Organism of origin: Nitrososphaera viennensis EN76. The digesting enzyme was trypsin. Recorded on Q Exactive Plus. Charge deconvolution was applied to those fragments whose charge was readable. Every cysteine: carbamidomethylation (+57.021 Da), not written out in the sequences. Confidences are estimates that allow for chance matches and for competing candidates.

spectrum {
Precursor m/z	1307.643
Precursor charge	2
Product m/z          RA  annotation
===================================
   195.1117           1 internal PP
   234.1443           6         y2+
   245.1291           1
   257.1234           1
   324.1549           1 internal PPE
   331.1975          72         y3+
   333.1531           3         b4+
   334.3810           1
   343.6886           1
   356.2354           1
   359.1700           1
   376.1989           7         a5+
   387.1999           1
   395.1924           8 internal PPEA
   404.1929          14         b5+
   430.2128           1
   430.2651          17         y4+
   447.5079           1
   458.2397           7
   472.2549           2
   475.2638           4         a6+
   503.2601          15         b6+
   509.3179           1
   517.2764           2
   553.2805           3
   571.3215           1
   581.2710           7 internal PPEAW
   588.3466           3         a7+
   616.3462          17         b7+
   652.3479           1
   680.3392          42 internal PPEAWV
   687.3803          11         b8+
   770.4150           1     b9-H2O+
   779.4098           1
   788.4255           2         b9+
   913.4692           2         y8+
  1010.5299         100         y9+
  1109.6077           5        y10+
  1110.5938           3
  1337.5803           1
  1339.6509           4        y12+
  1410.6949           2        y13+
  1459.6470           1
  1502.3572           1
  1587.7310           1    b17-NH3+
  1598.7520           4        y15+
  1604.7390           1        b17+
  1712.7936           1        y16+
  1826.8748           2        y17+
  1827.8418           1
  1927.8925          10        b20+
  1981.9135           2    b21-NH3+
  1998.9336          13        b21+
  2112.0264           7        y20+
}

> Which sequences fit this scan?
GGAFAVLATNNSTADDVPPEAWVPSK, 99%

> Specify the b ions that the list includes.
b4, b5, b6, b7, b8, b9, b17, b20 and b21.

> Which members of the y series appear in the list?
y2, y3, y4, y8, y9, y10, y12, y13, y15, y16, y17 and y20.